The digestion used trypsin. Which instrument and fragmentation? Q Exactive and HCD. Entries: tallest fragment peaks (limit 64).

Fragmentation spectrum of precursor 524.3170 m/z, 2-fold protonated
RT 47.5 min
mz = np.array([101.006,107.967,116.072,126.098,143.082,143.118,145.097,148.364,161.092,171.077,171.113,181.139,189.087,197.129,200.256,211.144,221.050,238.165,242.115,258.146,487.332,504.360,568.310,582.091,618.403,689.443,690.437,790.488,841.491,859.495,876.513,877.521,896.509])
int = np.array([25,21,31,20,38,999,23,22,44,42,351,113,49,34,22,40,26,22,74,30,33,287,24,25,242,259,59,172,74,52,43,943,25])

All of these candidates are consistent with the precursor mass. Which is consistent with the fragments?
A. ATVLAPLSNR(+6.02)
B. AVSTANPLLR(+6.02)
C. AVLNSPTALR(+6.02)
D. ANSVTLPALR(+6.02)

Result: B, AVSTANPLLR(+6.02).

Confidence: 0.99
Fragment annotation: {"143.118": "a2+", "161.092": "int(ST-CO)", "171.077": "int(ST-H2O)", "171.113": "b2+", "181.139": "y1+", "189.087": "int(ST)", "211.144": "int(PL)", "258.146": "b3+", "487.332": "y4-NH3+", "504.360": "y4+", "618.403": "y5+", "689.443": "y6+", "790.488": "y7+", "877.521": "y8+"}